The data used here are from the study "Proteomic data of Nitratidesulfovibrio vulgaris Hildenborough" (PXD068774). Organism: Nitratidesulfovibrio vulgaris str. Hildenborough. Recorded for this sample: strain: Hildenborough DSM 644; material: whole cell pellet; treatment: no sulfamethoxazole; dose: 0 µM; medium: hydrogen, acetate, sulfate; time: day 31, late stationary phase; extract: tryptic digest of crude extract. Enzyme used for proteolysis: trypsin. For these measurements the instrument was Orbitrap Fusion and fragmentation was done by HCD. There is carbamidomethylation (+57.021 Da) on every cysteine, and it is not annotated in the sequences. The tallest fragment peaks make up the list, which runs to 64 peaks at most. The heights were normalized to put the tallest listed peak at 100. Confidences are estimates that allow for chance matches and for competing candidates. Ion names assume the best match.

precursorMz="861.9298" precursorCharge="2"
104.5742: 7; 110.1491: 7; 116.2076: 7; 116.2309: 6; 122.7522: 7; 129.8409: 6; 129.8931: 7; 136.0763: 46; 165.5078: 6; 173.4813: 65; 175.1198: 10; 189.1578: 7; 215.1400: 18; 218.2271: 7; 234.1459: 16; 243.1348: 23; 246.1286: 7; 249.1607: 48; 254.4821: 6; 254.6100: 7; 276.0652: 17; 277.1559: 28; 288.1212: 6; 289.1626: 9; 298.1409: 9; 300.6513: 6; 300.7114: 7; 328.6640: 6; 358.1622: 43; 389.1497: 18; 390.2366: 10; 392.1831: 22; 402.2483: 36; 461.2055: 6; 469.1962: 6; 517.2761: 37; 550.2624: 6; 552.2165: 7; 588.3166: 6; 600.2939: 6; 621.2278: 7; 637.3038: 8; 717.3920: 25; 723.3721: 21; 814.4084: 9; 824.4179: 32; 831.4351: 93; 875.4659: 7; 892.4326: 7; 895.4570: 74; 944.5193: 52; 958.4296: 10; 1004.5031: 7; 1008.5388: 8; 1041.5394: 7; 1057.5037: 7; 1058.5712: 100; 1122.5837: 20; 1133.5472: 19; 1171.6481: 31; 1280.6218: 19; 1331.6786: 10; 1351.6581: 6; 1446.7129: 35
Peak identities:
136.0763	immonium Y
175.1198	y1
249.1607	a2
276.0652	DC internal
277.1559	b2
289.1626	y2
389.1497	LDC internal
392.1831	b3
402.2483	y3
517.2761	y4
552.2165	b4
717.3920	y6
814.4084	y7-NH3
831.4351	y7
892.4326	b7
944.5193	y8
1041.5394	y9-NH3
1058.5712	y9
1171.6481	y10
1331.6786	y11
1446.7129	y12
Candidate: YLDCLNINSIDLNR - firm
Explained intensity: 53%; Taxon: Nitratidesulfovibrio vulgaris; Order not fixed by the main ion series: Y1-L2, S9-I10
Likely interfering peptide: LEDLENIATGFEGVSK (2+), giving y2 234.1459, b2 243.1348, b3 358.1622, y4 390.2366, b5 600.2939, y7 723.3721, y8 824.4179, y9 895.4570, y10 1008.5388, y11 1122.5837